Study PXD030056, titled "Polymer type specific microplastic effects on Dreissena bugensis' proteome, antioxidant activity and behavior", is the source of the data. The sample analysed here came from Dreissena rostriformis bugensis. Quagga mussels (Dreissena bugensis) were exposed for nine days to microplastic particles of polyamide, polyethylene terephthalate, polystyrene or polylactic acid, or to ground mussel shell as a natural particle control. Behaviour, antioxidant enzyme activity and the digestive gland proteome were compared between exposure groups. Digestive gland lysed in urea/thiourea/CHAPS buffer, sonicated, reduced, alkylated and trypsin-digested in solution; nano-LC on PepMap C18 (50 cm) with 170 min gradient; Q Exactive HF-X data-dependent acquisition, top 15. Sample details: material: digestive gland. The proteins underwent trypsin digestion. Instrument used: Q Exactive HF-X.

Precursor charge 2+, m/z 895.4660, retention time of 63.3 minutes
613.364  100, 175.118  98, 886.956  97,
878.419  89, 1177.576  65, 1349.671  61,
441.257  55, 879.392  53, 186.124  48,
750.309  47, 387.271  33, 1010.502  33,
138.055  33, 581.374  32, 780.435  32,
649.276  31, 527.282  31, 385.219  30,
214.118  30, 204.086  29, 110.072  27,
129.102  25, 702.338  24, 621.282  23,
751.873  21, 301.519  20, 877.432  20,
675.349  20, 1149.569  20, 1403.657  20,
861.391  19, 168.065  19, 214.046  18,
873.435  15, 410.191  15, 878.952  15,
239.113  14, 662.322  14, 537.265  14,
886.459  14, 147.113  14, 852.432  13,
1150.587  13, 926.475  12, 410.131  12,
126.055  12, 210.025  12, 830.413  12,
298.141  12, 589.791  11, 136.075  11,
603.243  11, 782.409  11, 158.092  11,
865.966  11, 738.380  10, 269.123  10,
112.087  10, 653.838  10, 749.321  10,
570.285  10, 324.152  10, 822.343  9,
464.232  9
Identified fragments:
- 613.364: y5
- 175.118: y1
- 886.956: precursor-NH3²⁺
- 1177.576: b10
- 1349.671: y11
- 441.257: b4
- 387.271: y3
- 1010.502: y8
- 780.435: b7
- 110.072: imm. H
- 702.338: b12²⁺
- 751.873: b13²⁺
- 675.349: y11²⁺
- 1403.657: b12
- 886.459: precursor-H2O²⁺
- 830.413: y14-NH3²⁺
- 158.092: y1-NH3
- 112.087: imm. R-NH3
- 570.285: y9²⁺
Matches:
  INGRPIEHMEPEVLR | highly likely, 90%
Mods: none | Elemental formula: C77H128N24O23S | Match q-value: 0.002 | From protein: Small ribosomal subunit protein uS9 (DPMN_006283, A0A9D4MRP1) | Position in protein: 34-48 | Observed mass: 1788.917 Da